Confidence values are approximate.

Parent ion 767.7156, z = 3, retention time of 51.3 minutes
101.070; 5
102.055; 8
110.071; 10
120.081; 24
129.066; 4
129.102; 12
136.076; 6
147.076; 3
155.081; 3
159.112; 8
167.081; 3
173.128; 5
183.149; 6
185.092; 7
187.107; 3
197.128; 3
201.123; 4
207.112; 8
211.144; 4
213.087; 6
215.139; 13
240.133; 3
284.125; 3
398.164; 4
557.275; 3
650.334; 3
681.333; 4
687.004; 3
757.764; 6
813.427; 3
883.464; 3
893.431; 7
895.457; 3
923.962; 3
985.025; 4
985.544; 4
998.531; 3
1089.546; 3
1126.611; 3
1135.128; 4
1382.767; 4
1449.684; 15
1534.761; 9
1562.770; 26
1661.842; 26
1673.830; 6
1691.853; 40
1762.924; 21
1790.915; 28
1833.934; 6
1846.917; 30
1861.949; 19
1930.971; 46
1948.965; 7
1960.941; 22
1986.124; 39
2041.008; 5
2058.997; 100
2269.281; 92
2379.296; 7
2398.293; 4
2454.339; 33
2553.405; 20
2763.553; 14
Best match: ELPDGQVITIGNERFRC(cam)PEA
Estimated confidence: 90%
Close rivals: nothing close
Elemental formula: C98H157N29O33S; Explained intensity: 31%; Cleavages seen: 6 of 19; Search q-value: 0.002; Neutral mass: 2300.125 Da; Order taken from the database: E1-L2, P3-D4, T9-A20
Assigned peaks: 101.070 -> Q immonium, 102.055 -> a1, 120.081 -> F immonium, 215.139 -> a2, 398.164 -> internal PDGQ, 687.004 -> y18+++, 895.457 -> y15++, 923.962 -> y16++, 1449.684 -> y12, 1562.770 -> y13, 1661.842 -> y14, 1846.917 -> y16, 2058.997 -> y18

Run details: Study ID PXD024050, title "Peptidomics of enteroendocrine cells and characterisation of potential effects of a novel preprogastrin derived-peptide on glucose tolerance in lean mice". The biological source of the sample is Mus musculus. The peptides went into the measurement without being digested by a protease. Mass spectrometer: Q Exactive.